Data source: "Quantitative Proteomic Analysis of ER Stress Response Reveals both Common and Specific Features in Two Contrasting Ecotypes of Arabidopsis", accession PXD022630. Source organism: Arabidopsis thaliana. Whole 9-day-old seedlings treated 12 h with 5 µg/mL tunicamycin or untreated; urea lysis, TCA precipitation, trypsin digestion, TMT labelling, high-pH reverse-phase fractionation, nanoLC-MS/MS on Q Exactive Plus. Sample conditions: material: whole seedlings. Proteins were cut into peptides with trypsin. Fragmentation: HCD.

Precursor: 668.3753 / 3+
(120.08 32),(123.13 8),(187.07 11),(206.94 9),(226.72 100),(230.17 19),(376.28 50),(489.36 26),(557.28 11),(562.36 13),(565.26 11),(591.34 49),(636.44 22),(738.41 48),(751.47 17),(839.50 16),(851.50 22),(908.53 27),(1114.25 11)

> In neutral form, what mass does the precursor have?
2002.104 Da, found by subtracting 1.00728 from the m/z and multiplying the difference by 3.

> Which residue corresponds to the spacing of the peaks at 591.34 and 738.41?
Spacing 147.07 -> phenylalanine (F), residue mass 147.07.

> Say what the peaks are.
y1+ (376.28), y2+ (489.36), y3+ (636.44), y4+ (751.47), b3+ (591.34), b4+ (738.41), b5+ (851.50), b6+ (908.53), internal GE (187.07), immonium F (120.08), cleaved tag (230.17)

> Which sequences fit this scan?
(+229.16)-VFDFLGEQSDFLK(+229.16) 99%